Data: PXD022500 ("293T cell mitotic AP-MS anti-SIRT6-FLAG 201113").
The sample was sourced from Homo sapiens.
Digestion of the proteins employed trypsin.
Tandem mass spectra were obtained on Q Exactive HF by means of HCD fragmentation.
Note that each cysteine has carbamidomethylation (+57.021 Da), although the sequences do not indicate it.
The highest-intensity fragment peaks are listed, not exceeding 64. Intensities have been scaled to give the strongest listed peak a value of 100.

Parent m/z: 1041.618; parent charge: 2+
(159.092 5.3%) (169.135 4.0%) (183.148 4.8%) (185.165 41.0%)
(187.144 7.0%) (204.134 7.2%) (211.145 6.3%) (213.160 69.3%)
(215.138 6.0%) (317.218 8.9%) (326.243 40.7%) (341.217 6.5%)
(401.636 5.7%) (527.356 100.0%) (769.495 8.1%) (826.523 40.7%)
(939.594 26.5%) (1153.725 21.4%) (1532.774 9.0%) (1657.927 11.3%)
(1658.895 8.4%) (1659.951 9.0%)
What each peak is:
y5: 527.36
b2: 213.16
a2: 185.17
b3: 326.24
y8: 939.59
y10: 1153.73
y15: 1657.93
y3: 317.22
y6: 769.50
y2: 204.13
internal TL-CO: 187.14
internal LVGA: 341.22
internal PL: 211.15
internal TL: 215.14
internal PL-CO: 183.15
Possible sequences:
  VLLVGADNFTLLGK(+114.03)PLLGK (confidence 85%)
PTMs: glutarylation on K14
Bonds covered: 9 of 18
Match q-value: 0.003
Source protein: Large ribosomal subunit protein bL21m (MRPL21, Q7Z2W9)
Location: 133-151
Organism: Homo sapiens
Stretches of unproven order: V1-L2, G5-F9, T10-L11, L12-G13, P15-L16, G18-K19